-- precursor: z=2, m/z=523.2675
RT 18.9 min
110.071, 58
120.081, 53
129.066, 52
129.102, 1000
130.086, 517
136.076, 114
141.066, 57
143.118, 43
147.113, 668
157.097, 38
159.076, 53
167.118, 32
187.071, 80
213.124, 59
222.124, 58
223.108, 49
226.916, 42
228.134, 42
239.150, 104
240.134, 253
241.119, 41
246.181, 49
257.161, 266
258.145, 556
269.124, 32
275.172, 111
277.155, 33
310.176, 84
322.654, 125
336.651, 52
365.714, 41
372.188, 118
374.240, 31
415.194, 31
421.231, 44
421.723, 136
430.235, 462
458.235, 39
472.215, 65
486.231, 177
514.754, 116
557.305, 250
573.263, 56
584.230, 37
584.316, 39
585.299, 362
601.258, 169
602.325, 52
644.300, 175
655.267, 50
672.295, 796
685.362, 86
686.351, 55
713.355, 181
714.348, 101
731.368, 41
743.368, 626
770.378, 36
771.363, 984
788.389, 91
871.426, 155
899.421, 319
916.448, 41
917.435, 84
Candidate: ADEREAVQK [99%]
Mods: none | Theoretical neutral mass: 1044.5200 Da | Precursor mass error: +0.4 ppm | Backbone bonds with an ion: 7 of 8
Identified fragments:
110.071, 58 = ?
120.081, 53 = ?
129.066, 52 = ?
129.102, 1000 = y1-H2O
130.086, 517 = y1-NH3
136.076, 114 = ?
141.066, 57 = ?
143.118, 43 = ?
147.113, 668 = y1
157.097, 38 = ?
159.076, 53 = a2
167.118, 32 = ?
187.071, 80 = b2
213.124, 59 = ?
222.124, 58 = ?
223.108, 49 = ?
226.916, 42 = ?
228.134, 42 = VQ internal
239.150, 104 = ?
240.134, 253 = ?
241.119, 41 = ?
246.181, 49 = ?
257.161, 266 = y2-H2O
258.145, 556 = y2-NH3
269.124, 32 = ?
275.172, 111 = y2
277.155, 33 = ?
310.176, 84 = ?
322.654, 125 = ?
336.651, 52 = b6²⁺
365.714, 41 = y6²⁺
372.188, 118 = ?
374.240, 31 = y3
415.194, 31 = ERE internal
421.231, 44 = y7-H2O²⁺
421.723, 136 = y7-NH3²⁺
430.235, 462 = y7²⁺
458.235, 39 = ?
472.215, 65 = b4
486.231, 177 = EREA internal
514.754, 116 = prec-NH3²⁺
557.305, 250 = ?
573.263, 56 = a5
584.230, 37 = b5-NH3
584.316, 39 = ?
585.299, 362 = ?
601.258, 169 = b5
602.325, 52 = ?
644.300, 175 = a6
655.267, 50 = b6-NH3
672.295, 796 = b6
685.362, 86 = ?
686.351, 55 = ?
713.355, 181 = ?
714.348, 101 = ?
731.368, 41 = ?
743.368, 626 = a7
770.378, 36 = ?
771.363, 984 = b7
788.389, 91 = ?
871.426, 155 = a8
899.421, 319 = b8
916.448, 41 = ?
917.435, 84 = ?

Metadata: The digest was prepared with trypsin. Which instrument and fragmentation? Orbitrap Exploris 480 and HCD.